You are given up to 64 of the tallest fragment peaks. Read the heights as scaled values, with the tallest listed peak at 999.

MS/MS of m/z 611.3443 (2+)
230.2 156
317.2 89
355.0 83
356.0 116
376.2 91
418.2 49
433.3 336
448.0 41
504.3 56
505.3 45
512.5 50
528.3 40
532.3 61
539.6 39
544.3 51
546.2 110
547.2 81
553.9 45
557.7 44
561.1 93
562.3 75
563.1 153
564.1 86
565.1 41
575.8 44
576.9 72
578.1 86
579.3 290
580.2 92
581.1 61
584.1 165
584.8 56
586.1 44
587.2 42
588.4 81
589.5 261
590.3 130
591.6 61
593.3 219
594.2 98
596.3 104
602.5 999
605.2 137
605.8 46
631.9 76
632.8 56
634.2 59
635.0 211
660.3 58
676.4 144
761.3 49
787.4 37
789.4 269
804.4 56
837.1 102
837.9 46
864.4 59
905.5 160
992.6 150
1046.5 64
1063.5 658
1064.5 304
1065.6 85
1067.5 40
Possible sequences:
- (tmt)-STQNEGK(tmt) - 99%
Elemental formula: C45[13C]8H90N12[15N]2O18 | Theoretical neutral mass: 1220.6767 Da | Intensity explained: 33% | Protein's organism: Rattus norvegicus | Precursor neutral mass: 1220.674 Da
Peak annotations:
y1	376.2
y2	433.3
y3	562.3
y4	676.4
y5	804.4
y6	905.5
b1	317.2
b2	418.2
b3	546.2
b4	660.3
b5	789.4
y3-H2O	544.3
y5-NH3	787.4
b3-H2O	528.3
prec-H2O²⁺	602.5

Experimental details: The biological material was derived from Rattus norvegicus. Conditions of this sample: strain: Han Wistar (RjHan:WI); time: 12 weeks on diet; diet: CDAA and CSAA animals mixed in one TMT plex. Protein cleavage by trypsin. Measured on Orbitrap Fusion Lumos (CID). The fragment scans are low resolution (about ±0.5 m/z).